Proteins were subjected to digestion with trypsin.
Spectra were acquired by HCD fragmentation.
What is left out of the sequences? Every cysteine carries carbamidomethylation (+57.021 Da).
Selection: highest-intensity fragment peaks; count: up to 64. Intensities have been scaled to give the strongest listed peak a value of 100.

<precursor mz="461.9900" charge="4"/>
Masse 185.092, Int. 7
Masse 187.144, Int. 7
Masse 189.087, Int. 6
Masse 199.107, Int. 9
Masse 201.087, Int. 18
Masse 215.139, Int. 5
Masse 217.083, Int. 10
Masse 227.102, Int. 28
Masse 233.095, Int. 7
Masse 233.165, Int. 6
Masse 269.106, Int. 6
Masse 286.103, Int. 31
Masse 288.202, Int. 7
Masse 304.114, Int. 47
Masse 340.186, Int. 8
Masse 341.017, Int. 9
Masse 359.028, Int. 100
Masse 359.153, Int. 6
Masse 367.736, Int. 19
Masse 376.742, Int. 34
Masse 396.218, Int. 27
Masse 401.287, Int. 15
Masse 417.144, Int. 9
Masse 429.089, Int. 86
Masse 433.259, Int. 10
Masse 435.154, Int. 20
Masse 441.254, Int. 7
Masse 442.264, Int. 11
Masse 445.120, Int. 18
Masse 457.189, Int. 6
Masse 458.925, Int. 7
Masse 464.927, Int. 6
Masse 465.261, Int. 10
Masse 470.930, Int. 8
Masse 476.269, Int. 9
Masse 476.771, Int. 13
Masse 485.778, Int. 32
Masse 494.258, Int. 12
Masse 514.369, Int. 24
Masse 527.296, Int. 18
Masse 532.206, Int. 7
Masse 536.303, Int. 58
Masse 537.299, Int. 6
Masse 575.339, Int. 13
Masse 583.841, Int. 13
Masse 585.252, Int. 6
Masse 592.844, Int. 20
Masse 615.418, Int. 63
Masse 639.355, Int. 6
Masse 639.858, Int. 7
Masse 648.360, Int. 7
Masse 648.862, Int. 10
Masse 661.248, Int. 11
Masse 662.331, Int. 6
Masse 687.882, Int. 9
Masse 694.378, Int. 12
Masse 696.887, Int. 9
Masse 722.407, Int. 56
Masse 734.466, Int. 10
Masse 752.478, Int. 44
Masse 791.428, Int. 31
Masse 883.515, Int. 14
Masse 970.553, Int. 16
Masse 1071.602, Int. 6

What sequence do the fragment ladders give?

The precursor at m/z 461.9900, charge 4+, has a neutral mass of 1843.931 Da.

y series, read from the C-terminus, beginning at water plus a proton (19.018):
y2 288.202: +269.184 = possibly L/I + R
y3 401.287: +113.085 = L/I
y4 514.369: +113.082 = L/I
y5 615.418: +101.049 = T
y6 752.478: +137.060 = H
y7 883.515: +131.037 = M
y8 970.553: +87.038 = S
y9 1071.602: +101.049 = T
Remainder from the last y ion to MH+: 773.34 = a stretch of undetermined residues

b ions in order from the N-terminus, measured from a proton (1.007):
b ion 304.114: +303.107 = a stretch of undetermined residues
b ion 435.154: +131.040 = M
b ion 532.206: +97.052 = P
b ion 661.248: +129.042 = E

b 661.248 plus y 1071.602 differs from the neutral mass plus two protons by 113.10 = L/I

Putting the steps together: [303.107]MPELTSMHTLL[269.184]. This is not a full sequence. Read L as L or I.

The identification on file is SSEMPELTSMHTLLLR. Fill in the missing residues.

SSE accounts for the 303.107 gap (calc. 303.107).
LR accounts for the 269.184 gap (calc. 269.185).
Whole peptide: calculated 1843.917 Da, measured 1843.931.

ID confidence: 0.99
Annotated peaks: y2 at 288.202 | y3 at 401.287 | y4 at 514.369 | y5 at 615.418 | y6 at 752.478 | y6++ at 376.742 | y7 at 883.515 | y7++ at 442.264 | y8 at 970.553 | y8++ at 485.778 | y9 at 1071.602 | y9++ at 536.303 | y10++ at 592.844 | y12+++ at 470.930 | b3 at 304.114 | b4 at 435.154 | b5 at 532.206 | b6 at 661.248 | y6-H2O at 734.466 | y6-H2O++ at 367.736 | y7-H2O++ at 433.259 | y8-H2O++ at 476.771 | y9-H2O++ at 527.296 | y10-H2O++ at 583.841 | y11-H2O++ at 648.360 | y12-H2O++ at 696.887 | b3-H2O at 286.103 | b4-H2O at 417.144 | int. LT-CO at 187.144 | int. TS at 189.087 | int. PE-CO at 199.107 | int. LT at 215.139 | int. SE at 217.083 | int. PE at 227.102 | int. MH at 269.106 | int. PEL at 340.186 | int. TSMH at 457.189 | y11-H2O++ 13C at 648.862